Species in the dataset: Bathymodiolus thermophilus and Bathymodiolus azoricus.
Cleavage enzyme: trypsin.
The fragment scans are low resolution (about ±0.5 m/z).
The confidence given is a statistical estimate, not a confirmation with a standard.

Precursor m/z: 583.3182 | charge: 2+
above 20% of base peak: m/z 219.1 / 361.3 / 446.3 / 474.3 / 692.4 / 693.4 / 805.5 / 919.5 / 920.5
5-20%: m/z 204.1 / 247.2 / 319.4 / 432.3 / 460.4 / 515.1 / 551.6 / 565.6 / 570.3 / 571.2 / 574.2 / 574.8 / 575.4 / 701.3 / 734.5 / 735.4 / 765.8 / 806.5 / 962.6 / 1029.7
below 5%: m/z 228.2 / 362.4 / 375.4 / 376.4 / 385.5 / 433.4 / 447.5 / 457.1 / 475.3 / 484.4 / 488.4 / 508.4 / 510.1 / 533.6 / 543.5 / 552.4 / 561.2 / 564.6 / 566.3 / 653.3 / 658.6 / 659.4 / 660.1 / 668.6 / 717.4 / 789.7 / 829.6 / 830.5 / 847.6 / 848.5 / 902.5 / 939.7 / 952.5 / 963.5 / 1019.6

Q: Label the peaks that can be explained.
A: 204.1 (y2), 219.1 (a2), 247.2 (b2), 361.3 (b3), 362.4 (b3 M+1), 432.3 (y4), 433.4 (y4 M+1), 446.3 (a4), 460.4 (y8++), 474.3 (b4), 475.3 (b4 M+1), 574.2 (precursor-H2O++), 692.4 (y6), 693.4 (y6 M+1), 717.4 (b6-NH3), 734.5 (b6), 735.4 (b6 M+1), 805.5 (y7), 806.5 (y7 M+1), 829.6 (b7-H2O), 847.6 (b7), 848.5 (b7 M+1), 902.5 (y8-NH3), 919.5 (y8), 920.5 (y8 M+1), 962.6 (b8), 963.5 (b8 M+1), 1019.6 (b9)

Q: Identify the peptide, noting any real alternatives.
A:
  FVNILM(ox)LDGK	firm

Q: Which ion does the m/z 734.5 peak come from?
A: The peak at m/z 734.5 is the ion b6, which here means the first 6 residues (FVNILM), charge 1+.